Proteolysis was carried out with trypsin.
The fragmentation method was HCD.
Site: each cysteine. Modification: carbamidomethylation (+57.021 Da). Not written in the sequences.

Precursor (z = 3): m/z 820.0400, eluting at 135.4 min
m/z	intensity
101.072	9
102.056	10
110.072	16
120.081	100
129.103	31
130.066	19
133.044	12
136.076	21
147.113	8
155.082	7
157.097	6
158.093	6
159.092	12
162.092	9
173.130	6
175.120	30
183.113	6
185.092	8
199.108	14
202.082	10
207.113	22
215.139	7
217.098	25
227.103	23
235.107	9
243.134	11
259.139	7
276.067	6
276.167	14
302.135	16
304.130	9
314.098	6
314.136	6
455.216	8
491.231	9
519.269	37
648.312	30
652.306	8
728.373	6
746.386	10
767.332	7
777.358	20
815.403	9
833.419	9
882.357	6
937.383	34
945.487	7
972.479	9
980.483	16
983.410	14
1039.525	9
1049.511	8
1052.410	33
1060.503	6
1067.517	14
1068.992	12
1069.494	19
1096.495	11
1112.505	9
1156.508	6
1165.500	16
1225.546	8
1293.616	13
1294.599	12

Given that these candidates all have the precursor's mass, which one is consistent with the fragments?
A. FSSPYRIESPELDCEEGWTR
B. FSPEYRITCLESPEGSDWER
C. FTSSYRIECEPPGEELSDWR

FSSPYRIESPELDCEEGWTR, labeled A. How many b and y ions does each candidate match? 14 for A, 3 for B and 1 for C.

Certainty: near certain, 99%
Peaks accounted for: imm E at 102.056, imm F at 120.081, imm C(cam) at 133.044, imm Y at 136.076, int. SP-CO at 157.097, y1-NH3 at 158.093, imm W at 159.092, y1 at 175.120, int. SP at 185.092, int. PE-CO at 199.108, a2 at 207.113, int. IE-CO at 215.139, b2-H2O at 217.098, int. PE at 227.103, b2 at 235.107, int. IE at 243.134, y2-NH3 at 259.139, int. DC at 276.067, y2 at 276.167, b3-H2O at 304.130, int. ESP at 314.136, int. PELD at 455.216, y4 at 519.269, y5 at 648.312, int. PYRIES at 746.386, y6 at 777.358, y7 at 937.383, b8 at 980.483, a9 at 1039.525, b9-H2O at 1049.511, y8 at 1052.410, b9 at 1067.517, y17++ at 1068.992, y17++ isotope at 1069.494, y18++ at 1112.505, y9 at 1165.500, b11 at 1293.616